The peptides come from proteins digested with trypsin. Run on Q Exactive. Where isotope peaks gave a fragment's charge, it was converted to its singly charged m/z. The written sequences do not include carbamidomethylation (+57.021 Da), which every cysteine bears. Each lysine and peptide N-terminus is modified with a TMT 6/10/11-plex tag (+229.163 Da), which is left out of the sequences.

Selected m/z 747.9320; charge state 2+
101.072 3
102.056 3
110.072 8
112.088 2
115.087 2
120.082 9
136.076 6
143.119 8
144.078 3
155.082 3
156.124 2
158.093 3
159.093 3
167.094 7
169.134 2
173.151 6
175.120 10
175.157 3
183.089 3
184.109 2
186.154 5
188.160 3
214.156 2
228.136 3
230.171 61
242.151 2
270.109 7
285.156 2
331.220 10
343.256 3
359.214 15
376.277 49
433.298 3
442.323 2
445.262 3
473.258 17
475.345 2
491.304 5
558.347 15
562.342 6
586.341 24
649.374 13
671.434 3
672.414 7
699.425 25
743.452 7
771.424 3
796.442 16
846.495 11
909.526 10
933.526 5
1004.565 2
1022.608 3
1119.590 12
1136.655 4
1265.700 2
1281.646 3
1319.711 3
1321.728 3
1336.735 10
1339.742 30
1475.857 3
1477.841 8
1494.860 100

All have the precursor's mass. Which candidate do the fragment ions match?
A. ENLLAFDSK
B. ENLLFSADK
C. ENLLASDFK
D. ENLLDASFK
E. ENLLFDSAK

The answer is B.

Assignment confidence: near certain
Identified fragments:
* 102.06 = imm E
* 120.08 = imm F
* 228.14 = internal-NL
* 230.17 = cleaved tag
* 331.22 = a1
* 359.21 = b1
* 376.28 = y1
* 445.26 = a2
* 473.26 = b2
* 491.30 = y2
* 558.35 = a3
* 562.34 = y3
* 586.34 = b3
* 649.37 = y4
* 671.43 = a4
* 699.43 = b4
* 796.44 = y5
* 846.50 = b5
* 909.53 = y6
* 933.53 = b6
* 1004.57 = b7
* 1022.61 = y7
* 1119.59 = b8
* 1136.66 = y8
* 1494.86 = precursor